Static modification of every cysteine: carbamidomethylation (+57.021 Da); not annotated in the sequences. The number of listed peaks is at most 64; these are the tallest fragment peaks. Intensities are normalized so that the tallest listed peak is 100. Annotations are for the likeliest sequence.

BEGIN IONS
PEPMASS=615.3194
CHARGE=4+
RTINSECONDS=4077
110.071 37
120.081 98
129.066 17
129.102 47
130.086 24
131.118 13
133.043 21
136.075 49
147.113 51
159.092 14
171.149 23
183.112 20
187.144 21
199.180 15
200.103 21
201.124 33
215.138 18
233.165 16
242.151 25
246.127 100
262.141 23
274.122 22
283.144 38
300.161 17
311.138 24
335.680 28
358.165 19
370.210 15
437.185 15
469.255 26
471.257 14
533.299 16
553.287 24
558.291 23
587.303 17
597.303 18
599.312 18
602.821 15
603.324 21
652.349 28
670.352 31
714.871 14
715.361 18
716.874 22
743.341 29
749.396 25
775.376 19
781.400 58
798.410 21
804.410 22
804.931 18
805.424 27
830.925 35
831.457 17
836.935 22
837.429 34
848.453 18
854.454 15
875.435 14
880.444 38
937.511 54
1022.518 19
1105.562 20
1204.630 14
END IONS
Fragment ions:
m/z 129.10: y1-H2O
m/z 130.09: y1-NH3
m/z 147.11: y1
m/z 242.15: b2
m/z 262.14: y2
m/z 370.21: b3
m/z 471.26: b4
m/z 553.29: y9²⁺
m/z 599.31: b5
m/z 602.82: y10²⁺
m/z 603.32: y10²⁺ iso1
m/z 652.35: y11²⁺
m/z 670.35: b6
m/z 716.87: y12²⁺
m/z 749.40: y13-CH4SO²⁺
m/z 781.40: y13²⁺
m/z 798.41: b7
m/z 830.93: y14²⁺
m/z 880.44: b8-NH3
m/z 1105.56: y9
m/z 1204.63: y10
Ranked matches:
1) LQQTQAQVEEVVDIM[Oxidation]RVNVDK [99%]
Modifications: oxidation on M15
Cleavages seen: 13 of 20
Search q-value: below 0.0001

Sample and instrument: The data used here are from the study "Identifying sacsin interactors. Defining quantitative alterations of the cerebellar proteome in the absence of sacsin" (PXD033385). Species in the dataset: Homo sapiens and Mus musculus. Sample conditions: strain: C57BL/6; material: cerebellum; genotype: wild type; extract: whole tissue lysate (8 M urea); method: Orbitrap Exploris 480. The protease here was trypsin. The technique used to fragment the peptides was HCD.